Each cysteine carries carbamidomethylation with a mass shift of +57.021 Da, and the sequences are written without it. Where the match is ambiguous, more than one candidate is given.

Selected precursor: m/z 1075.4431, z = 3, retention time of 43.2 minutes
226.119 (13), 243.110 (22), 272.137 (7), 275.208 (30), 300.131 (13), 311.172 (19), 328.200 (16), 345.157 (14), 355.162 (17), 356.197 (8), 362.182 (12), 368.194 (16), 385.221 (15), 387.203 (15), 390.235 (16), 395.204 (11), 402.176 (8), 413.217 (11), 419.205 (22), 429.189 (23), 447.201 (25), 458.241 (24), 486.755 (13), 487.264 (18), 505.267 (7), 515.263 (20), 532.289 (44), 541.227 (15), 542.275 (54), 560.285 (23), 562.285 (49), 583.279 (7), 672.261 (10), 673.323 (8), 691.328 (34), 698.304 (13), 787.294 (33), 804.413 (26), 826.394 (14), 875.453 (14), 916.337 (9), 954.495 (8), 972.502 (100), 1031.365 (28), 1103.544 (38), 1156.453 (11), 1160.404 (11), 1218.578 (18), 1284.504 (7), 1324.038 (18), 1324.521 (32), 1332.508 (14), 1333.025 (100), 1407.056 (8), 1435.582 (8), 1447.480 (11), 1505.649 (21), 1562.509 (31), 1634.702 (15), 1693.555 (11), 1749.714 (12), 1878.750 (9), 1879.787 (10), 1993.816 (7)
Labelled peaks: 1333.025: y25++, 972.502: y9, 542.275: b7-H2O, 562.285: y5, 532.289: a7, 1103.544: y10, 691.328: y6, 1324.521: y25-NH3++, 275.208: y2, 804.413: y7, 560.285: b7, 243.110: int(GGGA), 1505.649: y14, 1324.038: y25-H2O++, 1218.578: y11, 355.162: int(PGAE), 328.200: a5, 390.235: y3, 385.221: a6, 541.227: int(PGAEGE), 1634.702: y15, 875.453: y8, 486.755: y9++, 226.119: int(PGA), 1749.714: y16, 395.204: b6-H2O, 413.217: b6, 1878.750: y17, 673.323: y6-H2O, 356.197: b5, 954.495: y9-H2O, 583.279: int(PALEGD), 1284.504: y24++, 1993.816: y18, 505.267: y4
Rank 1: LGGGAGFPGAEGEMDEDEGDDDMPALEGDDKK (prob. 99%)
Chemical formula: C131H198N34O57S2; Precursor mass error: -0.2 ppm; Explained intensity: 65%; Bonds covered: 19 of 31; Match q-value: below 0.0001; Organism: Gibberella zeae; Order taken from the database: L1-A5, G9-M14, G19-D21

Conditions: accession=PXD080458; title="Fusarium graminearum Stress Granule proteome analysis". Species: Fusarium graminearum. Experimental condition: extract: stress granule-enriched fraction. The sample was digested using trypsin. The instrument was Q Exactive.